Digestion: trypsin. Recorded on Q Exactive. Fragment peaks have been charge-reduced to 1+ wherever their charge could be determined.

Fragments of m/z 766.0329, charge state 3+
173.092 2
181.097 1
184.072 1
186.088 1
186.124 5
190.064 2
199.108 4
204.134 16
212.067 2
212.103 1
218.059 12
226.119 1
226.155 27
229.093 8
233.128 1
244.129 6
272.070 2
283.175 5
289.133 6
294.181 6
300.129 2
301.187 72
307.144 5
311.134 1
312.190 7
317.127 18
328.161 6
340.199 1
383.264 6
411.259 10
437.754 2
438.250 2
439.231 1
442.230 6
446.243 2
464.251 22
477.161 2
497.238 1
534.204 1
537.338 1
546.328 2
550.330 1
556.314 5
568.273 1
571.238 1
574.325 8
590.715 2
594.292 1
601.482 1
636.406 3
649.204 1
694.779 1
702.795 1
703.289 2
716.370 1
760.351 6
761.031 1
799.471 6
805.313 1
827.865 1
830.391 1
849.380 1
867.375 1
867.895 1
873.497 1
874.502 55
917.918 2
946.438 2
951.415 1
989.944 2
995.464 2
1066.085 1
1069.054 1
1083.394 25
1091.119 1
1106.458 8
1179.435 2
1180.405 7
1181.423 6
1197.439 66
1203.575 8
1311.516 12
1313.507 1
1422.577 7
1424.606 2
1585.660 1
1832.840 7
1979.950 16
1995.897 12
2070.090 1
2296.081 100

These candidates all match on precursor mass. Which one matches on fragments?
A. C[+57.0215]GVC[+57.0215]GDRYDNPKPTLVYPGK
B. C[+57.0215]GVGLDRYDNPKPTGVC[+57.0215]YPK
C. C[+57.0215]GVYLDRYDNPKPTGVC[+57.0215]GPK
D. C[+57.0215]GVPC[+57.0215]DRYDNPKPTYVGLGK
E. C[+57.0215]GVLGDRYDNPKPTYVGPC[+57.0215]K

A fits best.

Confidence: 99%
Assignments:
| m/z | ion |
|---|---|
| 204.13 | y2 +GK |
| 301.19 | y3 +P |
| 464.25 | y4 +Y |
| 874.50 | y8 |
| 437.75 | y8++ |
| 550.33 | y10++ +PK |
| 1979.95 | y17 |
| 218.06 | b2 +C[+57.0215]G |
| 317.13 | b3 +V |
| 477.16 | b4 +C[+57.0215] |
| 649.20 | b6 +GD |
| 805.31 | b7 +R |
| 1083.39 | b9 +YD |
| 1197.44 | b10 +N |
| 1422.58 | b12 +PK |
| 867.38 | b15++ +PTL |
| 1832.84 | b16 +V |
| 1995.90 | b17 +Y |
| 186.12 | y2-H2O |
| 283.18 | y3-H2O |
| 446.24 | y4-H2O |
| 1179.44 | b10-H2O |
| 1180.41 | b10-NH3 |
| 590.72 | b10-NH3++ |
| 702.80 | b12-H2O++ |
| 703.29 | b12-NH3++ |
| 989.94 | b17-NH3++ |
| 190.06 | a2 |
| 289.13 | a3 |
| 760.35 | prec-NH3+++ |
| 2296.08 | prec |
| 181.10 | int(PT-H2O) |
| 199.11 | int(PT) |
| 212.10 | int(NP) |
| 226.16 | int(PK) |
| 294.18 | int(PTL-H2O) |
| 312.19 | int(PTL) |
| 340.20 | int(NPK) |
| 411.26 | int(PTLV) |
| 537.34 | int(PKPTL) |
| 574.33 | int(PTLVY) |
| 636.41 | int(PKPTLV) |